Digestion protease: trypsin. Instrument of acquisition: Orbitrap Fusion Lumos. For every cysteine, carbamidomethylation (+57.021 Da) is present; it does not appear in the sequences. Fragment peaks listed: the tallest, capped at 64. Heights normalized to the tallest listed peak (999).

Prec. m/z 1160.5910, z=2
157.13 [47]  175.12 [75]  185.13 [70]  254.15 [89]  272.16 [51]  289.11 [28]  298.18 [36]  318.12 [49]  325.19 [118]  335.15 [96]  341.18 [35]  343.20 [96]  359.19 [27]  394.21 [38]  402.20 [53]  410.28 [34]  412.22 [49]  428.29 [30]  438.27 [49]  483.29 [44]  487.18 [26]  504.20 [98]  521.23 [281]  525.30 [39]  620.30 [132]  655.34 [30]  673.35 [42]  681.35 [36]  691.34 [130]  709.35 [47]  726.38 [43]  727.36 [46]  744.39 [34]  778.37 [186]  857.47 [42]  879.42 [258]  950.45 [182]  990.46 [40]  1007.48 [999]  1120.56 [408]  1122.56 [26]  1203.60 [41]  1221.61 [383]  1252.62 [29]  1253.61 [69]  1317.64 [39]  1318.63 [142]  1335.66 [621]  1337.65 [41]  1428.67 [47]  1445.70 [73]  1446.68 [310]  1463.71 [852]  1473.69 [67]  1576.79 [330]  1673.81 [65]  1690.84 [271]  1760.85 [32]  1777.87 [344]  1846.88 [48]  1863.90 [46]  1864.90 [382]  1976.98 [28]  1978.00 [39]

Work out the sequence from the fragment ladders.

The neutral mass of the precursor (m/z 1160.5910, 2+) is 2319.167 Da.

y series, C-terminal end first, starting from the mass of water plus a proton (19.018):
y1 175.12: +156.10 = R
y2 335.15: +160.03 = C(+57.02)
y3 521.23: +186.08 = W
y4 620.30: +99.07 = V
y5 691.34: +71.04 = A
y6 778.37: +87.03 = S
y7 879.42: +101.05 = T
y8 950.45: +71.03 = A
y9 1007.48: +57.03 = G
y10 1120.56: +113.08 = L/I
y11 1221.61: +101.05 = T
y12 1335.66: +114.05 = N
y13 1463.71: +128.05 = Q
y14 1576.79: +113.08 = L/I
y15 1690.84: +114.05 = N
y16 1777.87: +87.03 = S
y17 1864.90: +87.03 = S
y18 1978.00: +113.10 = L/I
From the final y ion to the whole peptide (MH+): 342.17 = maybe R + W; order not shown

b ions: N-terminus first, starting mass one proton (1.007):
b2 185.13: +184.12 = maybe A + L/I; order not shown
b4 343.20: +158.07 = maybe A + S, or G + T; order not shown
b? 744.39: +401.19 = an unassigned stretch
b? 857.47: +113.08 = L/I

The steps fix {184.12}{158.07}LSSNLQNTLGATSAVWCR, where a mass stands for residues that they leave open. Mass does not tell L from I, so L stands for either.

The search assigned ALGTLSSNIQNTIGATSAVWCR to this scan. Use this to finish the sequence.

184.12 Da is AL, whose residues add up to 184.121.
158.07 Da is GT, whose residues add up to 158.069.
Peptide mass: 2319.164 Da (calculated).

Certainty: very strong, 99%
Ions assigned:
* 157.13 = a2
* 175.12 = y1
* 185.13 = b2
* 254.15 = internal LGT-H2O
* 272.16 = internal LGT
* 289.11 = internal SSN
* 318.12 = y2-NH3
* 325.19 = b4-H2O
* 335.15 = y2
* 343.20 = b4
* 359.19 = internal GTLS
* 402.20 = internal LSSN
* 438.27 = b5-H2O
* 504.20 = y3-NH3
* 521.23 = y3
* 525.30 = b6-H2O
* 620.30 = y4
* 691.34 = y5
* 726.38 = b8-H2O
* 727.36 = b8-NH3
* 744.39 = b8
* 778.37 = y6
* 857.47 = b9
* 879.42 = y7
* 950.45 = y8
* 990.46 = y9-NH3
* 1007.48 = y9
* 1120.56 = y10
* 1203.60 = y11-H2O
* 1221.61 = y11
* 1317.64 = y12-H2O
* 1318.63 = y12-NH3
* 1335.66 = y12
* 1445.70 = y13-H2O
* 1446.68 = y13-NH3
* 1463.71 = y13
* 1576.79 = y14
* 1673.81 = y15-NH3
* 1690.84 = y15
* 1760.85 = y16-NH3
* 1777.87 = y16
* 1846.88 = y17-H2O
* 1864.90 = y17
* 1978.00 = y18